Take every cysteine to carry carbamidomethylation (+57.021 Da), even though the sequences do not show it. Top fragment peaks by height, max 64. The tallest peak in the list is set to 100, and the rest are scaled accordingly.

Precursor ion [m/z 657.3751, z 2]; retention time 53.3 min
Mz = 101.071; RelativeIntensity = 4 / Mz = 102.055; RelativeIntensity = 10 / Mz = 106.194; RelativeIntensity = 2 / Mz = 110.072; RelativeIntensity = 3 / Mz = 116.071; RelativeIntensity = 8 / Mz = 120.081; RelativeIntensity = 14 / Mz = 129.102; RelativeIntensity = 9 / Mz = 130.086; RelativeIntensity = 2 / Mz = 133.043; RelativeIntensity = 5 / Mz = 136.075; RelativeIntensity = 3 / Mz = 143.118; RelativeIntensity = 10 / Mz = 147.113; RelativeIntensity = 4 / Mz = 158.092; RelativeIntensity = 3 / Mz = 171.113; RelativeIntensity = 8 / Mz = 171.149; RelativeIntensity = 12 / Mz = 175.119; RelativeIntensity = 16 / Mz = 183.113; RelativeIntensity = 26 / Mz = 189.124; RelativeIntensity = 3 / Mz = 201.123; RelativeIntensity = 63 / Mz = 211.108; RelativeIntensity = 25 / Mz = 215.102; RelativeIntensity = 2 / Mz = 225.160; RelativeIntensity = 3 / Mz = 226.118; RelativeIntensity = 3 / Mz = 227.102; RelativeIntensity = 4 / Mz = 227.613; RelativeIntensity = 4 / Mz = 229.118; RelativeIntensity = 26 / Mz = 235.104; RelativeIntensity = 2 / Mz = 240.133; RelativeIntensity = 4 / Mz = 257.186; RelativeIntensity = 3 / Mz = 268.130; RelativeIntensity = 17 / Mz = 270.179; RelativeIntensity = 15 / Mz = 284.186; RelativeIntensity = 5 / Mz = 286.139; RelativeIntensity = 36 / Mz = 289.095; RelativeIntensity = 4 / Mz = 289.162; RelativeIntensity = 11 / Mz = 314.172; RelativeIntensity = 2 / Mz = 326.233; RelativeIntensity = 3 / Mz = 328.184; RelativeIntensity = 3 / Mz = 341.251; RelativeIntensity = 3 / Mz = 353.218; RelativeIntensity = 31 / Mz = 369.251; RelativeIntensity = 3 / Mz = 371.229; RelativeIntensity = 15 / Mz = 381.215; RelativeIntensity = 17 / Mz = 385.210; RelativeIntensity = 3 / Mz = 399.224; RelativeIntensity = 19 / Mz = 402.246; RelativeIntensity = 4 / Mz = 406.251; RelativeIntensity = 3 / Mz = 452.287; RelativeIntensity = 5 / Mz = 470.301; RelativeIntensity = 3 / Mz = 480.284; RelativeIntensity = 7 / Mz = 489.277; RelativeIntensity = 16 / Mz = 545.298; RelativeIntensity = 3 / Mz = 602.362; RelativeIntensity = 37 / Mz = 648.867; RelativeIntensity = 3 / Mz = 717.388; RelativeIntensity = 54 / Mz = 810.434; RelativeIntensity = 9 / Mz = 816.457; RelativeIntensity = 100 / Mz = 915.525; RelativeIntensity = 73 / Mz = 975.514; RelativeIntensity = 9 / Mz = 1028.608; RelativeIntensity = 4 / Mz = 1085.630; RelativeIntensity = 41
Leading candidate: EVGLVVDLSLGGR (99%)
Mods: none
Precursor mass error: +0.4 ppm
Explained intensity: 76%
Bond coverage: 10 of 12
Protein match: TolB protein protein (MXAN_2422, Q1D9N1)
Location: 606-618
Taxon: Myxococcus xanthus
Assigned peaks: 102.055 -> a1, 143.118 -> int(GL-CO), 158.092 -> y1-NH3, 171.113 -> int(GL), 175.119 -> y1, 201.123 -> a2, 211.108 -> b2-H2O, 215.102 -> int(VD), 229.118 -> b2, 268.130 -> b3-H2O, 270.179 -> int(VGL), 286.139 -> b3, 289.162 -> y3, 314.172 -> int(VVD), 328.184 -> int(VDL), 369.251 -> int(VGLV), 371.229 -> a4, 381.215 -> b4-H2O, 399.224 -> b4, 402.246 -> y4, 480.284 -> b5-H2O, 489.277 -> y5, 602.362 -> y6, 648.867 -> parent-NH3(2+), 717.388 -> y7, 816.457 -> y8, 915.525 -> y9, 1028.608 -> y10, 1085.630 -> y11

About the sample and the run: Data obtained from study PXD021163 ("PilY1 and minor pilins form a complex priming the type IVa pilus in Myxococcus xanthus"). Sampled organism(s): Myxococcus xanthus DK 1622. The sample: strain: DK1622 derivative. For digestion, trypsin was used. MS instrument: Q Exactive.